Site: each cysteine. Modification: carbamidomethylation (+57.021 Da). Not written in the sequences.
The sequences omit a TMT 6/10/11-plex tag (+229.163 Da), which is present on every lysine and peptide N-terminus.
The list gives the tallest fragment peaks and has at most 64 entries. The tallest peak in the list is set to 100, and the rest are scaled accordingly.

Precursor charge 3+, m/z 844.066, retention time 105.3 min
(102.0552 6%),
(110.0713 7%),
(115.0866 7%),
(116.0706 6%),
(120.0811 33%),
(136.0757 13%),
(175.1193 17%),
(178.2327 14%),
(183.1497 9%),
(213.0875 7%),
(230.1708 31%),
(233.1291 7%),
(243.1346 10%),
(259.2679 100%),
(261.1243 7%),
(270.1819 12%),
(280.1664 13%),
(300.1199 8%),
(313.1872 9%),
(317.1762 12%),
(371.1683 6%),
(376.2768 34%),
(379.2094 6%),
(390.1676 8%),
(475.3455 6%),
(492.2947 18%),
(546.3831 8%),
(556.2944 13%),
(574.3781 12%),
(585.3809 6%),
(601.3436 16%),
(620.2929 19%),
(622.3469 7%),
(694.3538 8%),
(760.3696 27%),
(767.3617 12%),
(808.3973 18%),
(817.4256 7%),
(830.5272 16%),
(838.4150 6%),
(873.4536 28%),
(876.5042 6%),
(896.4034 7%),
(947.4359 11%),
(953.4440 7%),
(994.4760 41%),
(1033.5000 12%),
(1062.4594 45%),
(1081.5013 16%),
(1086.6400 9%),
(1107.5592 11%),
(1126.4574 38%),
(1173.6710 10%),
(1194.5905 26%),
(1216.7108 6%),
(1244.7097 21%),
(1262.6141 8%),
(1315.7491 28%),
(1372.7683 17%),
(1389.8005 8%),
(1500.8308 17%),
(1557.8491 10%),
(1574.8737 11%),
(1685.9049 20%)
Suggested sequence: M[Oxidation]QDFEDDPLSIWNSDIFGR
Confidence in the match: near certain, 99%
Modifications: oxidation on M1 | Elemental formula: C109[13C]4H165N26[15N]O37S | Calculated mass: 2529.1685 Da | From protein: Stage IV sporulation protein A (spoIVA, P35149) | Organism: Bacillus subtilis | Measured neutral mass: 2529.176 Da | Cleavage: one end was not made by the enzyme
What each peak is:
- y1, 175.1193
- y3, 379.2094
- y4, 492.2947
- y6, 694.3538
- y7, 808.3973
- y8, 994.4760
- y9, 1107.5592
- y10, 1194.5905
- b3, 620.2929
- b4, 767.3617
- b5, 896.4034
- b7, 1126.4574
- y16-NH3^2, 947.4359
- b3-CH4SO, 556.2944
- b7-CH4SO, 1062.4594
- immonium E, 102.0552
- immonium F, 120.0811
- whole tag, 230.1708

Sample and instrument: Source species: Bacillus subtilis PY79. Conditions of this sample: strain: PY79; material: mature spores; extract: high pH reversed-phase peptide fraction; fraction: 3. Proteins were proteolysed with trypsin. MS used: Orbitrap Fusion.